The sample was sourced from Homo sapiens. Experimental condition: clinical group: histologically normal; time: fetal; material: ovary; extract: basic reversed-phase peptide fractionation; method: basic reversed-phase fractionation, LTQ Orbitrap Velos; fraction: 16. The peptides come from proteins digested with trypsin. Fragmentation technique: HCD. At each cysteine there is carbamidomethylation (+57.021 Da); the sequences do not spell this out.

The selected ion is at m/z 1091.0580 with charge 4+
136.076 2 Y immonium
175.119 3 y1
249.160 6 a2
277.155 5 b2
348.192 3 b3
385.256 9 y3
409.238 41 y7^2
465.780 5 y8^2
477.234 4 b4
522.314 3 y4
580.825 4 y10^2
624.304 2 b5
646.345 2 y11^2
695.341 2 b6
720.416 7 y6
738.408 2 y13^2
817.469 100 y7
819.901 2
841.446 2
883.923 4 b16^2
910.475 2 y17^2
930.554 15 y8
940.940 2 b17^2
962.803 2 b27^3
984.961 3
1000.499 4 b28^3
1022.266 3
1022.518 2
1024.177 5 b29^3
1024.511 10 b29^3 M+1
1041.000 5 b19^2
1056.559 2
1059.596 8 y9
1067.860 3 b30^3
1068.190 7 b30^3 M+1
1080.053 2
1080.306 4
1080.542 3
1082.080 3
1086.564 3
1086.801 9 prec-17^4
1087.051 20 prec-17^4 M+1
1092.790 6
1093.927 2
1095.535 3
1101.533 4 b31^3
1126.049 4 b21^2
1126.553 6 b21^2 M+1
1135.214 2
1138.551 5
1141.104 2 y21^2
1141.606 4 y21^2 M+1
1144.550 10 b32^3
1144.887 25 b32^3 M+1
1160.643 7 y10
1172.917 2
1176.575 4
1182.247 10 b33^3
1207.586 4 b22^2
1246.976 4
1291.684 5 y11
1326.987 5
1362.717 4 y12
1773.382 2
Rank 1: YLAEFATGNDRKEAAENSLVAYKAASDIAMTELPPTHPIR, very high, 99%
Modifications: none
Theoretical neutral mass: 4360.1798 Da
Error: +5.3 ppm
Bonds covered: 22 of 39
Species: Homo sapiens